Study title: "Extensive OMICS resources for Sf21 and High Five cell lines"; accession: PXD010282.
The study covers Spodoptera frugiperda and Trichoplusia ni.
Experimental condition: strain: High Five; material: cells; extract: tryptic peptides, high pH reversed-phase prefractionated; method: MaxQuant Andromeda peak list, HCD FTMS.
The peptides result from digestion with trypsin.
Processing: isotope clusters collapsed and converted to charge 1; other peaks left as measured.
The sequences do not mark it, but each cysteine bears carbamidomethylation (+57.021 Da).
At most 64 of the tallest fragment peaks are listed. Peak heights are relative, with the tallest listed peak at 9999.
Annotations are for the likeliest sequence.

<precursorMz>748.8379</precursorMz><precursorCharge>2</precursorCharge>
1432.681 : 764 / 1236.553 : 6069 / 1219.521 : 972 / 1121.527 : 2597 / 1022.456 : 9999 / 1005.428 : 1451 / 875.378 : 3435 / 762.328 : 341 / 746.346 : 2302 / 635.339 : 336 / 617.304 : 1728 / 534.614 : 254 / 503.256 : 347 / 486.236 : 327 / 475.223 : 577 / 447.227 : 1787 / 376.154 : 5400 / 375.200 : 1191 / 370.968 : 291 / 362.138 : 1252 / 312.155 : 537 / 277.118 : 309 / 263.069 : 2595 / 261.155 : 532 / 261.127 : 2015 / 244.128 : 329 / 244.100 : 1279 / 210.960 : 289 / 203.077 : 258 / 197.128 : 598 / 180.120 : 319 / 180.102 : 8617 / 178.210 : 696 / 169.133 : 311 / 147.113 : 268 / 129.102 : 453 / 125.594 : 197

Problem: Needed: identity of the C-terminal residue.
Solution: Lysine, written K.

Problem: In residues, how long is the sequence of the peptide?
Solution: Peptide length = 12 residues.

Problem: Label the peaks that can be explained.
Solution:
147.11,y1 +K
261.16,y2 +N
375.20,y3 +N
503.26,y4 +Q
617.30,y5 +N
746.35,y6 +E
1022.46,y8 +FE
1121.53,y9 +V
1236.55,y10 +D
261.13,b2 +LM(ox)
376.15,b3 +D
475.22,b4 +V
129.10,y1-18
244.13,y2-17
486.24,y4-17
1005.43,y8-17
1219.52,y10-17
197.13,b2-64
312.16,b3-64
447.23,a4
263.07,int M(ox)D
277.12,int FE
362.14,int M(ox)DV

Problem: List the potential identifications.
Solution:
- LM(ox)DVFEENQNNK	confident

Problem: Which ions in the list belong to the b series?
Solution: b2, b3 and b4.

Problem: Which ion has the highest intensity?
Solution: That peak, m/z 1022.456, is y8: the last 8 residues (FEENQNNK), charge 1+.

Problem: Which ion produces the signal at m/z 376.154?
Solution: Identity of m/z 376.154: b3 - the first 3 residues (LMD), charge 1+.